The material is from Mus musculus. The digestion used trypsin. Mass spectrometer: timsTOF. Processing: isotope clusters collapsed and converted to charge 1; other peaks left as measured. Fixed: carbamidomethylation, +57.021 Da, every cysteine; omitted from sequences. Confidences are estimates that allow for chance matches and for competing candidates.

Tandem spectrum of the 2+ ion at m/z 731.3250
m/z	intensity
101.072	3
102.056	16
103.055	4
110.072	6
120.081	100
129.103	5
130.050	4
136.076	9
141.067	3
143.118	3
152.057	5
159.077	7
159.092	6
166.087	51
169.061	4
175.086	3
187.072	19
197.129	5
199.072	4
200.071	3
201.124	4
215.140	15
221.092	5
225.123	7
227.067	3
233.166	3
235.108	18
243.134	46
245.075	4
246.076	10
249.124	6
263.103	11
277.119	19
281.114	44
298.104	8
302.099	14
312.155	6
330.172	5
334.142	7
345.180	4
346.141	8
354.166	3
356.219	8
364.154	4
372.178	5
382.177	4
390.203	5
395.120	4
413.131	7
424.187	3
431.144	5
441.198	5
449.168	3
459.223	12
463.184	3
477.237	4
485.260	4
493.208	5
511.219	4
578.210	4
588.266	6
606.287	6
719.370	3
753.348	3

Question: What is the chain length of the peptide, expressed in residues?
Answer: Number of residues: 12.

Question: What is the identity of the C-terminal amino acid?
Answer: Phenylalanine (F)

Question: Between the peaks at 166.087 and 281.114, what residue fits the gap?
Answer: Gap 115.027: aspartate (D), residue mass 115.027.

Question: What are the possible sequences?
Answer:
- IEIESFFEGEDF (firm, 99%)

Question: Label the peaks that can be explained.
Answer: 102.056 -> imm. E, 120.081 -> imm. F, 159.077 -> internal-EG-CO, 166.087 -> y1, 169.061 -> internal-EG-H2O, 187.072 -> internal-EG, 215.140 -> a2, 225.123 -> b2-H2O, 235.108 -> internal-SF, 243.134 -> b2, 249.124 -> internal-FE-CO, 263.103 -> y2-H2O, 277.119 -> internal-FE, 281.114 -> y2, 302.099 -> internal-GED, 334.142 -> internal-FEG, 354.166 -> internal-EIE-H2O, 356.219 -> b3, 372.178 -> internal-EIE, 382.177 -> internal-SFF, 424.187 -> internal-FFE, 431.144 -> internal-EGED, 449.168 -> y4-H2O, 463.184 -> internal-FEGE, 477.237 -> internal-IESF, 485.260 -> b4, 511.219 -> internal-ESFF, 578.210 -> y5-H2O, 719.370 -> b6

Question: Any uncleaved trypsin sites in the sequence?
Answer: It has none.

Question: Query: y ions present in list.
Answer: y1 and y2.

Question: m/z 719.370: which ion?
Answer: The peak at m/z 719.370 is assigned to b6, which represents the first 6 residues (IEIESF), charge 1+.

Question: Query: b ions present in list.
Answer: b2, b3, b4 and b6.